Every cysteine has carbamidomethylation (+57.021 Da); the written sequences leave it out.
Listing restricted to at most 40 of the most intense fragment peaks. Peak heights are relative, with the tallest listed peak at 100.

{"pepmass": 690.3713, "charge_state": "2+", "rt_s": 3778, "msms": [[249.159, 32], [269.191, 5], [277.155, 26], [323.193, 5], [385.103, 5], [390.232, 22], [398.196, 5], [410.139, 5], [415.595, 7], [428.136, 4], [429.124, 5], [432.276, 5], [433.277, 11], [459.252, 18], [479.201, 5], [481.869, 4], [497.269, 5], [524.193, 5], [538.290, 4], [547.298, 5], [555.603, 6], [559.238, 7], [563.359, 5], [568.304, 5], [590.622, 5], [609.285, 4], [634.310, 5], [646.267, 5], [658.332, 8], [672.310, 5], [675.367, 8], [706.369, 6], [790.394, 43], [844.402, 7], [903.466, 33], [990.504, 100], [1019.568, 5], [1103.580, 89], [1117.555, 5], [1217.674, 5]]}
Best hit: YIISLDQDSVVK
Reliability: high
Mods: none
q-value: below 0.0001
Neutral mass: 1378.728 Da
Order not shown by the fragments: Y1-I2, S9-K12
Interpreted peaks: 249.159 = a2; 277.155 = b2; 390.232 = b3; 432.276 = y4; 459.252 = b4-H2O; 547.298 = y5; 658.332 = y6-NH3; 675.367 = y6; 790.394 = y7; 903.466 = y8; 990.504 = y9; 1103.580 = y10; 1117.555 = b10-NH3

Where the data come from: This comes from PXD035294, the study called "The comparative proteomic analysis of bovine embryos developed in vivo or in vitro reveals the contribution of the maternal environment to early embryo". Sample organism: Bos taurus. Enzyme used for proteolysis: trypsin. Measurements were performed with timsTOF as the instrument.